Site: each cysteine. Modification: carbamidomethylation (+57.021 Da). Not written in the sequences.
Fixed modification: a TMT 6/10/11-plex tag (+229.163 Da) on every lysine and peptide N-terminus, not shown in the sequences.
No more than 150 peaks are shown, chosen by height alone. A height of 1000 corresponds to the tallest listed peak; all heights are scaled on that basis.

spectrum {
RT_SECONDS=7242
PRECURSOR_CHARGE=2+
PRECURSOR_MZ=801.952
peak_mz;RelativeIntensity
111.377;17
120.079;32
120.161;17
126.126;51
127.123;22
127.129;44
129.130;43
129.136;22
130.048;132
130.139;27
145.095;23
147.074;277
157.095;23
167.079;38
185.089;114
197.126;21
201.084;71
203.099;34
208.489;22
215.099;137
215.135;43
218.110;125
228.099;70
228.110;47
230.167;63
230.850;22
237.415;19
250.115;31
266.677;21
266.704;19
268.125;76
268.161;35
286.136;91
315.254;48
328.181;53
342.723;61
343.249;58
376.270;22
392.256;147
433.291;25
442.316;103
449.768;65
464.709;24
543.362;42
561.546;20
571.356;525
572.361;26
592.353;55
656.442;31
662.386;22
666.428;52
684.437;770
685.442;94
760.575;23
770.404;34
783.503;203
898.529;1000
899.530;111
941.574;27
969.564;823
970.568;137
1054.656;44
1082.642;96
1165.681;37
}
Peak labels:
* 147.074 = y1+
* 218.110 = y2+
* 343.249 = b1+
* 442.316 = b2+
* 571.356 = b3+
* 684.437 = b4+
* 783.503 = b5+
* 898.529 = b6+
* 969.564 = b7+
* 1082.642 = b8+
* 201.084 = y2-NH3+
* 666.428 = b4-H2O+
* 1165.681 = b9-H2O+
* 315.254 = a1+
* 543.362 = a3+
* 656.442 = a4+
* 941.574 = a7+
* 1054.656 = a8+
* 185.089 = int(TT-H2O)
* 197.126 = int(IT-H2O)
* 203.099 = int(TT)
* 215.099 = int(VD)
* 215.135 = int(IT)
* 286.136 = int(VDA)
* 328.181 = int(IVD)
* 230.167 = whole tag
* 126.126 = reporter
* 127.123 = reporter
* 127.129 = reporter
* 129.130 = reporter
* 129.136 = reporter
* 130.139 = reporter
* 572.361 = b3+ isotope
* 685.442 = b4+ isotope
* 899.530 = b6+ isotope
* 970.568 = b7+ isotope
Leading candidate: IVEIVDAITTTAQ
Chance of being right: 99%
Theoretical neutral mass: 1601.9079 Da
Explained intensity: 83%
Cleavages seen: 10 of 12
Peptide ends: one end was not made by the enzyme
Order not fixed by the main ion series: none

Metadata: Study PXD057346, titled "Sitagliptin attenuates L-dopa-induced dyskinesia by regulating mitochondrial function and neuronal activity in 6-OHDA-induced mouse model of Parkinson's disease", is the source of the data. The sample analysed here came from Mus musculus. Recorded for this sample: run type: fraction series; material: striatum; mixed conditions: vehicle + L-dopa and sitagliptin + L-dopa; fraction: fraction 11. Cleavage enzyme: trypsin. MS2 spectra: HCD, acquired on Orbitrap Exploris 240.